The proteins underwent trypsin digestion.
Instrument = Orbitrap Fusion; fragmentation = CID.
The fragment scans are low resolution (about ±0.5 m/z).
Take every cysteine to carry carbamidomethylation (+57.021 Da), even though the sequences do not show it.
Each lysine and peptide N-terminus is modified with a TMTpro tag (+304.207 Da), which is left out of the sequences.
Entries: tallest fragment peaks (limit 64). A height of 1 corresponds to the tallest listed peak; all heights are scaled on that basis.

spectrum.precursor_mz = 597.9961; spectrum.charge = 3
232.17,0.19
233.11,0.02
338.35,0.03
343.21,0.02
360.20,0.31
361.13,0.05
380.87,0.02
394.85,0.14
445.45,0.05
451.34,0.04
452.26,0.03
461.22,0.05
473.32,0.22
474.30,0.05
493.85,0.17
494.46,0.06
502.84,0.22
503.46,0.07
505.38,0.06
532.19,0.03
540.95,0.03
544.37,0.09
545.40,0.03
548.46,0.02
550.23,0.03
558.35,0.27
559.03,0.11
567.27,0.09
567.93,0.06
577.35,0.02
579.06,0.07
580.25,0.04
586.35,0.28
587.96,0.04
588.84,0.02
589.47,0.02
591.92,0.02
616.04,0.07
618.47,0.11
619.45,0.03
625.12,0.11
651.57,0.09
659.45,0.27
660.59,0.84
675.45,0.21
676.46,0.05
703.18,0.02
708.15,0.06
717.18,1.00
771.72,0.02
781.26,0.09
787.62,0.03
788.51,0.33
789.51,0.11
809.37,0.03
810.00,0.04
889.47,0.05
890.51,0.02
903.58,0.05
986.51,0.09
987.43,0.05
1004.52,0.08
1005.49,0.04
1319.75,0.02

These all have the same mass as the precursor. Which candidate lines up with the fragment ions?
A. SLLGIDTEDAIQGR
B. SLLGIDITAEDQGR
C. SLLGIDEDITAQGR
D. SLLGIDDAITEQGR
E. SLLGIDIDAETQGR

A
Count of matched b and y ions: 18 for A, 14 for B, 15 for C, 14 for D and 14 for E.

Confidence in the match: 99%
Fragment annotation:
| m/z | ion |
|---|---|
| 232.17 | y2 |
| 343.21 | y3-NH3 |
| 360.20 | y3 |
| 361.13 | y3 M+1 |
| 394.85 | y7^2+ |
| 445.45 | y8^2+ |
| 473.32 | y4 |
| 474.30 | y4 M+1 |
| 493.85 | b7-H2O^2+ or y9-H2O^2+ |
| 502.84 | y9^2+ or b7^2+ |
| 505.38 | b2 |
| 544.37 | y5 |
| 545.40 | y5 M+1 |
| 558.35 | b8-H2O^2+ |
| 567.27 | b8^2+ |
| 587.96 | y11^2+ |
| 616.04 | b9-H2O^2+ |
| 618.47 | b3 |
| 619.45 | b3 M+1 |
| 625.12 | b9^2+ |
| 651.57 | b10-H2O^2+ |
| 659.45 | y6 |
| 660.59 | b10^2+ |
| 675.45 | b4 |
| 676.46 | b4 M+1 |
| 717.18 | b11^2+ |
| 781.26 | b12^2+ |
| 788.51 | b5 or y7 |
| 809.37 | b13^2+ |
| 889.47 | y8 |
| 890.51 | y8 M+1 |
| 903.58 | b6 |
| 986.51 | y9-H2O |
| 1004.52 | y9 |
| 1005.49 | y9 M+1 |
| 1319.75 | b10 |